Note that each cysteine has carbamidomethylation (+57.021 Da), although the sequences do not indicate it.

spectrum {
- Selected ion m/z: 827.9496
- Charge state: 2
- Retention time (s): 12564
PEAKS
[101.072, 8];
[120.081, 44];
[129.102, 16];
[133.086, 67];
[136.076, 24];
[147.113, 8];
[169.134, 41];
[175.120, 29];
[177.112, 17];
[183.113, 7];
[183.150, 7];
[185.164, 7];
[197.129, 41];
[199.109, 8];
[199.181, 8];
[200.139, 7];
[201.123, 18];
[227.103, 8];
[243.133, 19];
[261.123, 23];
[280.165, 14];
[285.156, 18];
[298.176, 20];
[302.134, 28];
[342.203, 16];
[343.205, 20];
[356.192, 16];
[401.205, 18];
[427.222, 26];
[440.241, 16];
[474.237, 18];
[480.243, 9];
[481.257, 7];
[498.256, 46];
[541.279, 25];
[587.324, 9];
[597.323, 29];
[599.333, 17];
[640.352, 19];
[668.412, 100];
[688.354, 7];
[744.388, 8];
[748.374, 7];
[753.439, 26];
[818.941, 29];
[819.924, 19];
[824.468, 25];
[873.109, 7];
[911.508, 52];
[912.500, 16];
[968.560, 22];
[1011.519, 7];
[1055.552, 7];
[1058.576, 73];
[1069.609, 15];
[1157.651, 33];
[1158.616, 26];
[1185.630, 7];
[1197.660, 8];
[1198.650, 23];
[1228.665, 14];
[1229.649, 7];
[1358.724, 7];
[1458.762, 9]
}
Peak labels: y1+ = 175.120 | y4+ = 440.241 | y5+ = 541.279 | y6+ = 640.352 | y7+ = 753.439 | y8+ = 824.468 | y9+ = 911.508 | y10+ = 1058.576 | y11+ = 1157.651 | y12+ = 1228.665 | y14+ = 1458.762 | b2+ = 197.129 | b3+ = 298.176 | b4+ = 427.222 | b5+ = 498.256 | b6+ = 597.323 | b7+ = 744.388 | b3-H2O+ = 280.165 | b5-H2O+ = 480.243 | b12-H2O+ = 1197.660 | a2+ = 169.134 | precursor-H2O++ = 818.941 | VT-H2O internal = 183.113 | VT internal = 201.123 | TEA internal = 302.134 | VTEA internal = 401.205 | immonium F = 120.081
First choice: PVTEAVFSALVTGHAR 0.99
Chemical formula: C74H119N21O22
Calculated monoisotopic mass: 1653.8839 Da
Precursor mass error: +0.5 ppm
Intensity explained: 53%
Organism: Homo sapiens
Measured neutral mass: 1653.885 Da

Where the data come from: The specimen is from Homo sapiens. The sample: material: colorectal tissue, microdissected cells (FFPE); clinical group: normal mucosa. Peptide fragmentation: HCD.